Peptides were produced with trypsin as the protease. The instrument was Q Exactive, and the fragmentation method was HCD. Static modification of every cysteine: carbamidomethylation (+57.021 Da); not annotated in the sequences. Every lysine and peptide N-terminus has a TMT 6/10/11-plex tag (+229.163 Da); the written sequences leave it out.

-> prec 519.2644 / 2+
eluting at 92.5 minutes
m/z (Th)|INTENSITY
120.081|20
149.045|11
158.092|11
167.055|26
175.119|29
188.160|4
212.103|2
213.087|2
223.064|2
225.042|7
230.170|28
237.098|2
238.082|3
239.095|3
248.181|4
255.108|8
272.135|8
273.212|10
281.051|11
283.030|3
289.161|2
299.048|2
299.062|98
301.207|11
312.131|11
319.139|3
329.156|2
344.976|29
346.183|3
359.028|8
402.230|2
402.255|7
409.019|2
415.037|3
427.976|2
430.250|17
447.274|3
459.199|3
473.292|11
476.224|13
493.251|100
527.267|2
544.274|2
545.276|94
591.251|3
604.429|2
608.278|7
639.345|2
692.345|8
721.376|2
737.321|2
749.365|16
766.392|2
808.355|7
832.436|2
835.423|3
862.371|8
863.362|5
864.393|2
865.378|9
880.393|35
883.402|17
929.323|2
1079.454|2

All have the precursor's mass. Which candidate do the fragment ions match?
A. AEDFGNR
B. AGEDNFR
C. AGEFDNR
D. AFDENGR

A, which is AEDFGNR.

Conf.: high
Assignments: imm(F) 120.081, y1-NH3 158.092, y1 175.119, intact tag 230.170, y2-NH3 272.135, a1 273.212, y2 289.161, b1 301.207, FGN internal 319.139, y3-NH3 329.156, y3 346.183, a2 402.255, b2 430.250, y4-NH3 476.224, y4 493.251, b3-H2O 527.267, b3 545.276, y5-NH3 591.251, y5 608.278, b4 692.345, a5 721.376, y6 737.321, b5 749.365